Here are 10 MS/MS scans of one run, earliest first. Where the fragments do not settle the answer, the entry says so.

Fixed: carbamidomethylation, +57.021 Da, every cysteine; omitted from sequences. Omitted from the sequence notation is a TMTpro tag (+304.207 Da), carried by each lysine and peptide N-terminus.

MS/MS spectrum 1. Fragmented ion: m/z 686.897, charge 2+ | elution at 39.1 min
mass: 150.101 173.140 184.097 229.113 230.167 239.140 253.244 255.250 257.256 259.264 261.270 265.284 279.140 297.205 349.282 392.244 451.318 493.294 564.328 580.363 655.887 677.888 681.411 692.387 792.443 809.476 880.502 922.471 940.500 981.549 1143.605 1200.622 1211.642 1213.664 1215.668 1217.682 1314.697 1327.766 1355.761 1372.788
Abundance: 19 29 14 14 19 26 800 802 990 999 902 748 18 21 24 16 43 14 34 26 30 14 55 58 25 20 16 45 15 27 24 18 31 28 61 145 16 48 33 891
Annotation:
y1 +K: 451.318
y2 +E: 580.363
y3 +T: 681.411
y4 +Q: 809.476
y5 +A: 880.502
y6 +T: 981.549
b1 +S: 392.244
b2 +T: 493.294
b3 +A: 564.328
b4 +Q: 692.387
b6 +TE: 922.471
y4-NH3: 792.443
parent-H2O++: 677.888
parent: 1372.788
Match: STAQTEK (confidence 0.90)
Cleavages seen: 6 of 6 | Specificity: one end was not made by the enzyme | Residues whose order the peaks leave open: none

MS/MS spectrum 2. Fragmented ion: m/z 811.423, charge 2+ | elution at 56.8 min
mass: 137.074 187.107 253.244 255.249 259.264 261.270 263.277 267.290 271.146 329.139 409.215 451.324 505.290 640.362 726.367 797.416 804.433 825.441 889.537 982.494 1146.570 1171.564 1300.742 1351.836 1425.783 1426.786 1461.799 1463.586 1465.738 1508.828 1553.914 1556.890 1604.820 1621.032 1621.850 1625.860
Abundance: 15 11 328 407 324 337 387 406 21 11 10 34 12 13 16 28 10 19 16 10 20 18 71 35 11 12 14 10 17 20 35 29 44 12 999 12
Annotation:
y1 +K: 451.324
y4 +ACD: 797.416
y6 +GQ: 982.494
b3 +TAY: 640.362
b5 +GQ: 825.441
parent: 1621.850
Match: TAYGQACDK (confidence 0.60)

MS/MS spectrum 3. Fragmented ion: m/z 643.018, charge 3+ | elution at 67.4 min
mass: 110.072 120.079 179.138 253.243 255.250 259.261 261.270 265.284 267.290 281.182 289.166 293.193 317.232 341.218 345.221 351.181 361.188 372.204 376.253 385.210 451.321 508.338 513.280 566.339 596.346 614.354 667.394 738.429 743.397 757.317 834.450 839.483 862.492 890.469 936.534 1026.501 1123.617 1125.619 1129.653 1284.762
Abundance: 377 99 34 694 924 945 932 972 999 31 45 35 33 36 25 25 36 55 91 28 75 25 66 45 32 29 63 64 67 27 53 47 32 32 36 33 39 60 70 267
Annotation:
y1 +K: 451.321
y2 +D: 566.339
y3 +T: 667.394
y4 +A: 738.429
y5 +T: 839.483
y6 +P: 936.534
b1 +A: 376.253
b3 +HT: 614.354
b4 +E: 743.397
b4++: 372.204
b5 +F: 890.469
b3-H2O: 596.346
H immonium: 110.072
F immonium: 120.079
Match: AHTEFTPTATDK (confidence 0.90)
Cleavages seen: 10 of 11 | Specificity: one end was not made by the enzyme | Residues whose order the peaks leave open: H2-T3

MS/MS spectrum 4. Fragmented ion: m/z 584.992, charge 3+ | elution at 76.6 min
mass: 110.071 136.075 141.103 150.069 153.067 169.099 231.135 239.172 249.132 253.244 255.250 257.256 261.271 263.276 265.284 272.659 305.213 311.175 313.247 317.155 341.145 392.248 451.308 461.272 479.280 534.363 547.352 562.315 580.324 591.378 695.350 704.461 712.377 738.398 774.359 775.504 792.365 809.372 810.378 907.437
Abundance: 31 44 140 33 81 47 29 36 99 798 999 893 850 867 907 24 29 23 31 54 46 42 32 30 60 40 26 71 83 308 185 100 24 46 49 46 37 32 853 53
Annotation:
y2 +T[Dehydrated]K: 534.363
y3 +G: 591.378
y4 +L: 704.461
y5 +A: 775.504
b1 +S: 392.248
b2 +S: 479.280
b3 +T: 580.324
b4 +D: 695.350
b5 +D: 810.378
b6 +P: 907.437
b2-H2O: 461.272
b3-H2O: 562.315
b5-H2O: 792.365
intact tag: 305.213
Match: SSTDDPAALGT[Dehydrated]K (confidence 0.90)
Cleavages seen: 10 of 11 | Residues whose order the peaks leave open: T11-K12

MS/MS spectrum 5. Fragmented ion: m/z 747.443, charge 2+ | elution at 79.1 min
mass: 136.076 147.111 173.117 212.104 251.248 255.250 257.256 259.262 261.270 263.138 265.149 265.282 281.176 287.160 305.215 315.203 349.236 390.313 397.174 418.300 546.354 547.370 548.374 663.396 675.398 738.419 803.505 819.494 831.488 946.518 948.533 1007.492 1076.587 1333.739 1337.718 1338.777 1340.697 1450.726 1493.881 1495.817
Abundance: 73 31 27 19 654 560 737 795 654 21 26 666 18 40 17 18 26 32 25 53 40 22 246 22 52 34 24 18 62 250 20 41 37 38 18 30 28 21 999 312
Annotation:
y2 +PK: 548.374
y3 +D: 663.396
y5 +GV: 819.494
y6 +E: 948.533
y7 +Q: 1076.587
b1 +L: 418.300
b2 +Q: 546.354
b3 +E: 675.398
b5 +GV: 831.488
b6 +D: 946.518
parent: 1493.881
intact tag: 305.215
Match: LQEGVDPK (confidence 0.70)

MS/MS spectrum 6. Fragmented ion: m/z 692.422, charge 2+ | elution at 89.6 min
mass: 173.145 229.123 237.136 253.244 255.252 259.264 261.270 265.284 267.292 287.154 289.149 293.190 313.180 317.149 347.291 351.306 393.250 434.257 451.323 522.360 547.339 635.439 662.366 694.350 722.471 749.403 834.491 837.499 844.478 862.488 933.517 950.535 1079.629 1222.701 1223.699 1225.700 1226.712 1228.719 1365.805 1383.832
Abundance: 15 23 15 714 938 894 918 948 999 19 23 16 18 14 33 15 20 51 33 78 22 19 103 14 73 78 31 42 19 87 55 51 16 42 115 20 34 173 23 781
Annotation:
y1 +K: 451.323
y2 +A: 522.360
y3 +I: 635.439
y4 +S: 722.471
y5 +D: 837.499
b1 +E: 434.257
b2 +L: 547.339
b3 +D: 662.366
b4 +S: 749.403
b5 +I: 862.488
b6 +A: 933.517
b5-H2O: 844.478
a5: 834.491
parent: 1383.832
Match: ELDSIAK (confidence 0.90)
Cleavages seen: 6 of 6 | Specificity: one end was not made by the enzyme | Residues whose order the peaks leave open: none

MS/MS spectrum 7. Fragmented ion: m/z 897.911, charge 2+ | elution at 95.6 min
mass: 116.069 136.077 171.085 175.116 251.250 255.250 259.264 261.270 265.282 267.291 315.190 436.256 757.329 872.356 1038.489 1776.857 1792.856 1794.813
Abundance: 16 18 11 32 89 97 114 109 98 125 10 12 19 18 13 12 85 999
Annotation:
y1 +R: 175.116
y6: 757.329
y7 +D: 872.356
b1 +M: 436.256
b7: 1038.489
parent: 1794.813
Y immonium: 136.077
Match: MMAGIDDCYTSAR (confidence 0.90)
Cleavages seen: 4 of 12 | Specificity: one end was not made by the enzyme | Residues whose order the peaks leave open: M2-D6, C8-A12

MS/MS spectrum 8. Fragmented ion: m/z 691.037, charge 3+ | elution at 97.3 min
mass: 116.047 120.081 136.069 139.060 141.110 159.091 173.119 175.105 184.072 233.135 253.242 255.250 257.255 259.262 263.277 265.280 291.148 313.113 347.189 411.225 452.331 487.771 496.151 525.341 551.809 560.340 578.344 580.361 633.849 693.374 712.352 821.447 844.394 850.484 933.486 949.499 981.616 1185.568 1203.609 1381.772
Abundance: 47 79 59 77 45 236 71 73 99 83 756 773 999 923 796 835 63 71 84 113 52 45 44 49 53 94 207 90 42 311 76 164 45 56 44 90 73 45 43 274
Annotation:
y2 +EK: 580.361
b3 +SVS: 578.344
b4 +D: 693.374
b5 +Q: 821.447
b6 +Q: 949.499
b3-H2O: 560.340
W immonium: 159.091
Match: SVSDQQAVDAWEK (confidence 0.80)

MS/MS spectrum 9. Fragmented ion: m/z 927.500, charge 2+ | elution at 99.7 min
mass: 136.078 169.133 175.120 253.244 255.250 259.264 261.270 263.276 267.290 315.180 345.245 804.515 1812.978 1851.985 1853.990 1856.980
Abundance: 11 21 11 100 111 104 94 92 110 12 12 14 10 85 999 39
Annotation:
y1 +R: 175.120
b5: 804.515
parent: 1853.990
Y immonium: 136.078
Match: TVTVVPVYTEGDGGR (confidence 0.60)

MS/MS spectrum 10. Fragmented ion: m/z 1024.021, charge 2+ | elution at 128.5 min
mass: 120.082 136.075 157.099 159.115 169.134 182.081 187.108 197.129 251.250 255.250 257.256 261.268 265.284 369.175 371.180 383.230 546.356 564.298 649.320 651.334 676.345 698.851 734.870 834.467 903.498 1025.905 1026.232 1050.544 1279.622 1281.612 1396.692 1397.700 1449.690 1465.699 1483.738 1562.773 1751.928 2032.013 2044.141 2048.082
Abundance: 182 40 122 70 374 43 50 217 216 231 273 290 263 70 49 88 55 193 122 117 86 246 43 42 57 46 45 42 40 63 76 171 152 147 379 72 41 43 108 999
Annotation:
y1 +Y: 182.081
y5: 564.298
y6 +S: 651.334
b2 +IQ: 546.356
b5 +SSN: 834.467
b10: 1396.692
b11 +S: 1483.738
b6-H2O: 903.498
b7-H2O: 1050.544
b9-H2O: 1279.622
b11-H2O: 1465.699
b12-H2O: 1562.773
internal-VSPV: 383.230
F immonium: 120.082
Y immonium: 136.075
Match: IQSSNSFDNVSPVVSY (confidence 0.90)
Cleavages seen: 5 of 15 | Specificity: one end was not made by the enzyme | Residues whose order the peaks leave open: I1-Q2, S3-N5, S6-V10, P12-S15

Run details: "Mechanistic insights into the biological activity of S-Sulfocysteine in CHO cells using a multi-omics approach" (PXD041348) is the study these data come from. The sample analysed here came from Cricetulus griseus. The sample was digested using trypsin. MS instrument: timsTOF Pro.